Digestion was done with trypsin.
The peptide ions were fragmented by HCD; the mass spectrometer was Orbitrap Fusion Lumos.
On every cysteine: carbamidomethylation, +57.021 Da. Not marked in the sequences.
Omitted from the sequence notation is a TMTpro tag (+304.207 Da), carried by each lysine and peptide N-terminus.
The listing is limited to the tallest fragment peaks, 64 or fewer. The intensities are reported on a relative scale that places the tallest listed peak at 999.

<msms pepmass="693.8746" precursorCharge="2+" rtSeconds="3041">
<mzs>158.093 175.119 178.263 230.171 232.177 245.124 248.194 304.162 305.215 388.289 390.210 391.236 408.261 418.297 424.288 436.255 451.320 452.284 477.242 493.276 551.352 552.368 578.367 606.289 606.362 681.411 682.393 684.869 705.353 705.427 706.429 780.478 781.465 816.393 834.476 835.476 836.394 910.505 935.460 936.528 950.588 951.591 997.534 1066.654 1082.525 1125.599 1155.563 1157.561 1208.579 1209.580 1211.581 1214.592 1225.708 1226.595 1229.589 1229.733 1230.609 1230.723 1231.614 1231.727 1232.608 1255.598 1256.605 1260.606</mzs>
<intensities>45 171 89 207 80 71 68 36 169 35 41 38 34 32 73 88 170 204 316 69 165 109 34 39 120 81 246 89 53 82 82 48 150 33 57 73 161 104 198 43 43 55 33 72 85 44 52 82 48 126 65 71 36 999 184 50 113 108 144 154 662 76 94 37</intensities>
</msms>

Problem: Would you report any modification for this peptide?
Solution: Modifications to report: none.

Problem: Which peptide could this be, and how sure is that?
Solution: {"FVMVESGASR": "firm, 99%"}

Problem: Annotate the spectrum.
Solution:
  158.093 y1-NH3
  175.119 y1
  245.124 y2-NH3
  305.215 tag ion
  390.210 y4
  424.288 a1
  452.284 b1
  477.242 y5
  551.352 b2
  606.289 y6
  682.393 b3
  684.869 precursor-H2O^2
  705.353 y7
  781.465 b4
  836.394 y8
  910.505 b5
  935.460 y9
  997.534 b6
  1125.599 b8
Likely also present: MGLVETK [z=2] - y1 451.320, b2 493.276, y2 552.368, b3 606.362, y3 681.411, b4 705.427, y4 780.478, b5 834.476, y6 950.588